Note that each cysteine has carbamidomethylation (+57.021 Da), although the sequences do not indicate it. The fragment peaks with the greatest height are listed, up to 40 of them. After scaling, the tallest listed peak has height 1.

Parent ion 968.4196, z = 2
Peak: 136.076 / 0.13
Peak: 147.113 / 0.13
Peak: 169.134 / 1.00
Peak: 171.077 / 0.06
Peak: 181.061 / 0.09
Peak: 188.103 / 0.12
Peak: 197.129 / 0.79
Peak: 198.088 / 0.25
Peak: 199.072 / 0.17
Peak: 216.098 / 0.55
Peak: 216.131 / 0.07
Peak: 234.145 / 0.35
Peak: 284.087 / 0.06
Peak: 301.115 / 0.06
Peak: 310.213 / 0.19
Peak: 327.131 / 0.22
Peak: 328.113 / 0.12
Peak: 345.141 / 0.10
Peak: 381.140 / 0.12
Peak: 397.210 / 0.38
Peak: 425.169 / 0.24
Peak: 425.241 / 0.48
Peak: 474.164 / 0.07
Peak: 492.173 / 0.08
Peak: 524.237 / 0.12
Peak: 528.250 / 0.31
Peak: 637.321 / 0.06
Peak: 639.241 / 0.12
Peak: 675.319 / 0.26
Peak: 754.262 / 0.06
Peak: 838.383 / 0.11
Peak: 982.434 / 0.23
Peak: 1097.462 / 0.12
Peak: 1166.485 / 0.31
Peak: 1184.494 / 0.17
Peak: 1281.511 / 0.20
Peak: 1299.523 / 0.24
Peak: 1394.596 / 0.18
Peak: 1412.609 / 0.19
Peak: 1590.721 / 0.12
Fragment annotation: no ion series assigned
Suggested sequence: unassigned
Observed mass: 1934.825 Da

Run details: Digestion of the proteins employed trypsin. Measured on Q Exactive HF (HCD).